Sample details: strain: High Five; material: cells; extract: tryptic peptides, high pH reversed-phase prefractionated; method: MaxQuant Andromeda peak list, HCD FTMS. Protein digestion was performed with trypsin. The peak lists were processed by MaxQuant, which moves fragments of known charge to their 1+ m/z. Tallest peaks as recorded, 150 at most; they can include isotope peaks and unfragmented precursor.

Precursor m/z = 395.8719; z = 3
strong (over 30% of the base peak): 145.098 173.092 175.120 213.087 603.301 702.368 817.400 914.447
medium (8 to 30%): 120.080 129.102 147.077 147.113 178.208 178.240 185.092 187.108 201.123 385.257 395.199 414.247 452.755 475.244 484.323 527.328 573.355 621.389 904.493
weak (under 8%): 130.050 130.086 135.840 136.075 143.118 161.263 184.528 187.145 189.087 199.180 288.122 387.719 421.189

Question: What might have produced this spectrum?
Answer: TAVPDVQYHR
Certainty: 99%

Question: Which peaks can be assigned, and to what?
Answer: 817.400 y_6, 914.447 y_7, 173.092 b_2, 145.098 a_2, 213.087 PD internal, 175.120 y_1, 603.301 y_4, 702.368 y_5, 475.244 y_3, 185.092 PD-CO internal, 136.075 imm(Y)

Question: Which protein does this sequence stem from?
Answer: NIF3-like protein 1 (LOC113504423, A0A7E5WP16, Trichoplusia ni), residues 87 to 96.

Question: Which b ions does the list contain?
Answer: b2.

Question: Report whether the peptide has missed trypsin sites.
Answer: No site was missed.

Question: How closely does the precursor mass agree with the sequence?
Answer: m/z calculated: 395.8719. Resulting error: 0.0 ppm.